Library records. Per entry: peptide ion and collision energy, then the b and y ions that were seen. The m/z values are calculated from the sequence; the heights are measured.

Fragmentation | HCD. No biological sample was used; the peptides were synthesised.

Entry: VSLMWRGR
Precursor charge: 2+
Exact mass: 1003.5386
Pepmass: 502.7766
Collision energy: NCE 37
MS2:
- [175.119]=100.0 y1
- [187.108]=36.0 b2
- [232.140]=24.6 y2
- [300.192]=7.5 b3
- [353.184]=8.9 y5 2+
- [409.726]=34.7 y6 2+
- [453.242]=62.1 y7 2+
- [574.321]=15.4 y4
- [705.361]=19.1 y5
- [773.413]=7.5 b6
- [818.445]=10.0 y6
- [830.434]=10.1 b7
- [905.477]=17.7 y7
$$$$

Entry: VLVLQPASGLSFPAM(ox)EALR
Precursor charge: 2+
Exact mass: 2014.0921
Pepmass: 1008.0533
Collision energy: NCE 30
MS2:
- [175.119]=6.5 y1
- [213.160]=42.8 b2
- [312.228]=36.9 b3
- [425.312]=12.9 b4
- [731.872]=13.9 y14 2+
- [795.901]=3.7 y15 2+
- [803.408]=19.1 y7
- [950.476]=8.1 y8
- [1037.508]=13.3 y9
- [1207.614]=5.4 y11
- [1294.646]=8.8 y12
- [1365.683]=4.0 y13
- [1462.736]=100.0 y14
- [1590.794]=6.3 y15
$$$$

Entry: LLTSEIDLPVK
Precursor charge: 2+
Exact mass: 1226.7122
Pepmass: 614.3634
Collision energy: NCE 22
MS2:
- [147.113]=6.1 y1
- [227.175]=71.6 b2
- [328.223]=16.1 b3
- [343.234]=18.8 y3
- [415.255]=2.0 b4
- [456.318]=10.2 y4
- [501.279]=24.2 y9 2+
- [544.298]=10.1 b5
- [557.821]=6.9 y10 2+
- [571.345]=12.6 y5
- [657.382]=5.2 b6
- [684.429]=18.4 y6
- [772.409]=5.9 b7
- [813.472]=13.5 y7
- [885.493]=6.0 b8
- [900.504]=26.3 y8
- [1001.551]=100.0 y9
- [1081.614]=1.7 b10
- [1114.635]=3.5 y10
$$$$

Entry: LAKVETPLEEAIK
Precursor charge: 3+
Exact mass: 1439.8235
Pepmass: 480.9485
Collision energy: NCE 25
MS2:
- [147.113]=9.3 y1
- [185.128]=9.6 b2
- [260.197]=3.4 y2
- [271.171]=0.6 b5 2+
- [295.163]=0.8 y5 2+
- [313.223]=0.8 b3
- [321.695]=13.5 b6 2+
- [331.234]=5.3 y3
- [370.221]=18.6 b7 2+
- [400.232]=100.0 y7 2+
- [412.292]=2.7 b4
- [426.763]=2.5 b8 2+
- [450.755]=5.6 y8 2+
- [460.277]=16.2 y4
- [541.334]=9.7 b5
- [555.806]=2.0 b10 2+
- [589.319]=60.5 y5
- [591.324]=2.1 b11 2+
- [628.858]=12.7 y11 2+
- [642.382]=44.7 b6
- [664.377]=24.9 y12 2+
- [702.403]=32.6 y6
- [739.435]=2.2 b7
- [799.456]=49.8 y7
- [852.519]=3.4 b8
- [900.504]=2.2 y8
- [1029.546]=2.3 y9
- [1128.615]=1.8 y10
$$$$

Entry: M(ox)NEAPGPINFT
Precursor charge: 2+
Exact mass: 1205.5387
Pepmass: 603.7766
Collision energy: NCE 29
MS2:
- [120.066]=14.9 y1
- [262.086]=68.8 b2
- [267.134]=59.7 y2
- [381.177]=8.2 y3
- [391.128]=79.9 b3
- [462.165]=100.0 b4
- [494.261]=1.0 y4
- [559.218]=5.0 b5
- [591.314]=10.6 y5
- [616.240]=75.3 b6
- [648.335]=4.5 y6
- [713.292]=6.9 b7
- [745.388]=71.0 y7
- [816.425]=3.8 y8
- [826.376]=33.2 b8
- [940.419]=36.9 b9
- [1087.488]=2.8 b10
$$$$

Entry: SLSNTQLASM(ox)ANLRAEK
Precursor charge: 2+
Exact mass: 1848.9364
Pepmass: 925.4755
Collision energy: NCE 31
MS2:
- [147.113]=9.5 y1
- [201.123]=16.7 b2
- [276.155]=10.4 y2
- [503.246]=16.4 b5
- [631.305]=17.7 b6
- [724.880]=29.5 y13 2+
- [744.389]=17.4 b7
- [781.901]=13.6 y14 2+
- [801.458]=17.9 y7
- [825.417]=68.8 y15 2+
- [1035.525]=78.1 y9
- [1106.562]=100.0 y10
- [1219.646]=58.8 y11
- [1347.705]=31.3 y12
$$$$

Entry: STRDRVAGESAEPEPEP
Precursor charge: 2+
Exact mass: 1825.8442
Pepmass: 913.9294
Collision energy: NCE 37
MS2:
- [116.071]=19.7 y1
- [245.113]=14.3 y2
- [342.166]=57.3 y3
- [460.215]=33.0 b4
- [530.263]=12.1 b10 2+
- [568.261]=13.2 y5
- [616.316]=38.0 b5
- [630.302]=81.3 b12 2+
- [678.829]=21.6 b13 2+
- [743.350]=100.0 b14 2+
- [791.876]=14.7 b15 2+
- [856.398]=37.9 b16 2+
$$$$